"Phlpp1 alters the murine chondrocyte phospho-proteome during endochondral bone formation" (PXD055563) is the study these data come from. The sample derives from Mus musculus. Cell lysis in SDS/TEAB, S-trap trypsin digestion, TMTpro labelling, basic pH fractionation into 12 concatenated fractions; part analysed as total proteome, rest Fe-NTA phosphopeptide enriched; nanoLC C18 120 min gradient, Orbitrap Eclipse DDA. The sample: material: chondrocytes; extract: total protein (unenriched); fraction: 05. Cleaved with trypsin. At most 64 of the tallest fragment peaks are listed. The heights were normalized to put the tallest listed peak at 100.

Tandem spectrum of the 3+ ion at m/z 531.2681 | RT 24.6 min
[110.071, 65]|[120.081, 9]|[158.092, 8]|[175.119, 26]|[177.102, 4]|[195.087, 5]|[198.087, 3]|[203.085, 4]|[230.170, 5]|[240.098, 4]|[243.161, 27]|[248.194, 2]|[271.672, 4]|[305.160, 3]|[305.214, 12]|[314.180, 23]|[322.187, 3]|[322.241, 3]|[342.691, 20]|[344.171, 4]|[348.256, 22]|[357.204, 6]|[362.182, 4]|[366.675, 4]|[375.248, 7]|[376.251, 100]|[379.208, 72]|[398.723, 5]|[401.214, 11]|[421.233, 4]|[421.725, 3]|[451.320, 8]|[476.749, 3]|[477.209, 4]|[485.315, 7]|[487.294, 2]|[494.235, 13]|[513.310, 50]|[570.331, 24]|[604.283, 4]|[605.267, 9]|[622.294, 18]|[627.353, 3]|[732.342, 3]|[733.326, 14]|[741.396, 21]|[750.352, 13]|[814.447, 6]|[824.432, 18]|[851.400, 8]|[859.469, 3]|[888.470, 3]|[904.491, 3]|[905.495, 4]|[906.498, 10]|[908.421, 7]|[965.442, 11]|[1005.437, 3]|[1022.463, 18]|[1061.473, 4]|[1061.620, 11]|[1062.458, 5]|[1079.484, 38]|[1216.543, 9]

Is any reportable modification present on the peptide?
Yes, report a TMTpro tag on the N-terminus.

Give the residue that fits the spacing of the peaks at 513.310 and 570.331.
A difference of 57.021 is observed; it matches glycine (G), residue mass 57.021.

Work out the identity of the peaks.
175.119 y_1 +R
322.187 y_2 +F
379.208 y_3 +G
494.235 y_4 +D
622.294 y_5 +Q
750.352 y_6 +Q
851.400 y_7 +T
908.421 y_8 +G
965.442 y_9 +G
1022.463 y_10 +G
1079.484 y_11 +G
1216.543 y_12 +H
376.251 b_1 +[TMTpro]-A
513.310 b_2 +H
570.331 b_3 +G
627.353 b_4 +G
314.180 b_4^2+
342.691 b_5^2+ +G
741.396 b_6 +G
421.725 b_7^2+ +T
158.092 y_1-NH3
305.160 y_2-NH3
362.182 y_3-NH3
477.209 y_4-NH3
604.283 y_5-H2O
605.267 y_5-NH3
732.342 y_6-H2O
733.326 y_6-NH3
366.675 y_6-H2O^2+
1005.437 y_10-NH3
1061.473 y_11-H2O
1062.458 y_11-NH3
824.432 b_7-H2O
476.749 b_8-H2O^2+
348.256 a_1
485.315 a_2
195.087 internal HG
110.071 imm. H
120.081 imm. F
305.214 whole tag

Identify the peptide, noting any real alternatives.
[TMTpro]-AHGGGGTQQDGFR (0.99)